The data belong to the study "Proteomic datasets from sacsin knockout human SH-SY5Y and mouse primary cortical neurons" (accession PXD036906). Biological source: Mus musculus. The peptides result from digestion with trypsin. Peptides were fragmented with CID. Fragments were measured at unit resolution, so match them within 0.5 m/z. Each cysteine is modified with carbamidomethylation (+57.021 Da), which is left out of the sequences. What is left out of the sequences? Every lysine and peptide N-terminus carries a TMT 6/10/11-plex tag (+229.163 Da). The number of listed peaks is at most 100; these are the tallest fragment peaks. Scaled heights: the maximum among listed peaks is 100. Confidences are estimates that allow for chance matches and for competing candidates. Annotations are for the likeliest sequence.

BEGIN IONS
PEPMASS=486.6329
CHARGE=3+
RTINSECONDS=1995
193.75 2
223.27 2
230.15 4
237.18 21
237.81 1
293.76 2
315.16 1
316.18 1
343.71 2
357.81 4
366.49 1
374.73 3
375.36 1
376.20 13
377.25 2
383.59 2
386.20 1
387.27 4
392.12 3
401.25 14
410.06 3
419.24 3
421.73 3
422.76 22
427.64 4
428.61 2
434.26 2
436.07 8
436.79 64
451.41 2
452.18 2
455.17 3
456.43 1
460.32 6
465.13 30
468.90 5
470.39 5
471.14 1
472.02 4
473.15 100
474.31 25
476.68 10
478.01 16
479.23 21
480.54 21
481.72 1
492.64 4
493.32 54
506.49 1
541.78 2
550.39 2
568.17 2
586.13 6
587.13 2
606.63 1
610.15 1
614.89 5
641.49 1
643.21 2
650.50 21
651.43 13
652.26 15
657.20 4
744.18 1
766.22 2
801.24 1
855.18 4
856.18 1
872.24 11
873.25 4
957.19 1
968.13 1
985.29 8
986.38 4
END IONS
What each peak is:
* 473.15 = y2
* 436.79 = b7(2+)
* 493.32 = y8(2+) or b8(2+)
* 474.31 = y2 13C
* 480.54 = prec-H2O(3+)
* 237.18 = b2(2+) or y2(2+)
* 401.25 = b6(2+)
* 376.20 = y1
* 872.24 = b7
* 985.29 = y8 or b8
* 586.13 = y3
* 657.20 = y4
* 873.25 = b7 13C
* 541.78 = b9(2+)
* 377.25 = y1 13C
* 587.13 = y3 13C
Top candidate: RSPGSSALPK (0.99)
Molecular formula: C58[13C]8H114N16[15N]2O18
Error: +0.1 ppm
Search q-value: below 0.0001
Protein: Transmembrane protein 127 (Tmem127, Q8BGP5)
Residues: 16-25
Protein's organism: Mus musculus
Measured neutral mass: 1456.877 Da
Order not fixed by the main ion series: R1-S6